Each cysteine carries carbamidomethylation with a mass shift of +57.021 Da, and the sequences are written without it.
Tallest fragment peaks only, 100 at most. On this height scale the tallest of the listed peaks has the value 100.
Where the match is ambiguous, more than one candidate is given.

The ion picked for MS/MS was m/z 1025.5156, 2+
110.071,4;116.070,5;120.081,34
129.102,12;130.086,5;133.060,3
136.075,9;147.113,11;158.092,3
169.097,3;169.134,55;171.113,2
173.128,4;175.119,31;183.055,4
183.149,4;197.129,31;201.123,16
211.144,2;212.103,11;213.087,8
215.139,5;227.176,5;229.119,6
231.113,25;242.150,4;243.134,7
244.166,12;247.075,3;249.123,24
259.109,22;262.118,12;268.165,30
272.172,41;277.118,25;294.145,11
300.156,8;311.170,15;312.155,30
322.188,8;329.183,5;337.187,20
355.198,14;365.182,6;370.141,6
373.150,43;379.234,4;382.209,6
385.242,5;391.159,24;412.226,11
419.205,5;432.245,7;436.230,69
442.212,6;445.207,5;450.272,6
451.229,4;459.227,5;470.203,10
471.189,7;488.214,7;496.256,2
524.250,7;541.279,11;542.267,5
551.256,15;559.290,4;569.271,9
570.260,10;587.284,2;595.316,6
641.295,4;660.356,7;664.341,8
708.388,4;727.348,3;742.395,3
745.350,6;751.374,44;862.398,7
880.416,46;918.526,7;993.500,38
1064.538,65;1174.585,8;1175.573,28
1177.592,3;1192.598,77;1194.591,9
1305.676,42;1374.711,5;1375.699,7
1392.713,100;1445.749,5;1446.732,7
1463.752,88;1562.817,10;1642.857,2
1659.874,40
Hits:
* EFNPVASIQAIESLDNFR [weak]
* EFNPVASIQALESLDNFR [weak]
Measured neutral mass: 2049.017 Da
Assigned peaks, taking the likeliest candidate: y12 1392.713, y13 1463.752, y10 1192.598, y3 436.230, y9 1064.538, int. PV-CO 169.134, y7 880.416, y6 751.374, b3-H2O 373.150, y11 1305.676, y15 1659.874, y8 993.500, Imm-F 120.081, y1 175.119, int. PV 197.129, int. PVA 268.165, y10-NH3 1175.573, b2 277.118, a2 249.123, b3 391.159, b2-H2O 259.109, int. SI 201.123, int. NPV 311.170, y4 551.256, int. PVAS 355.198, int. FN 262.118, int. NP 212.103, b4-H2O 470.203, y14 1562.817, b5-NH3 570.260, b5-H2O 569.271, y2 322.188, y5 664.341, y10-H2O 1174.585, y7-H2O 862.398, b4-NH3 471.189, int. IE 243.134, b4 488.214, y13-NH3 1446.732, int. LD 229.119, int. NPVA 382.209, b7 745.350, int. IE-CO 215.139, y13-H2O 1445.749, y3-NH3 419.205, int. SIQ 329.183, y12-H2O 1374.711, int. IQ 242.150, b6-NH3 641.295, a5 559.290, int. SI-CO 173.128, b7-H2O 727.348, y1-NH3 158.092, y15-NH3 1642.857, int. VA 171.113, b5 587.284

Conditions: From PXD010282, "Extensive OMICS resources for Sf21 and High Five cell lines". The study covers Spodoptera frugiperda and Trichoplusia ni. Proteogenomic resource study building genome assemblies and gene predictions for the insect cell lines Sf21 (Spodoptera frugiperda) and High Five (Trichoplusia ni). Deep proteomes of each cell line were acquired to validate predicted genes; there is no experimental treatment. The protease here was trypsin. Multiply charged fragments may be listed at their singly charged m/z, since the data were charge-deconvoluted.